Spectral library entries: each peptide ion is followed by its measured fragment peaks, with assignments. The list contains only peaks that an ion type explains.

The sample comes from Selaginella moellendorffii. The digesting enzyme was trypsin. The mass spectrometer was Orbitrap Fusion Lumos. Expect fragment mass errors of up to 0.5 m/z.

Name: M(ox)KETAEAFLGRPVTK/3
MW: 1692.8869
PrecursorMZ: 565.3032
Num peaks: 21
276.2 6 b2
405.3 7 b3
444.4 4 y4
459.6 9 y8(2+)
495.1 17 y9(2+)
595.2 10 y11(2+)
645.7 47 y12(2+)
657.6 37 y6
658.6 15 y6 M+1
706.5 8 b6
707.4 5 b6 M+1
710.3 100 y13(2+)
723.9 11 b13(2+)
770.7 19 y7
771.6 11 y7 M+1
774.4 25 y14(2+) or b14(2+)
777.5 17 b7
778.5 7 b7 M+1
917.8 5 y8
924.7 12 b8
925.7 6 b8 M+1
Probability correct: 99%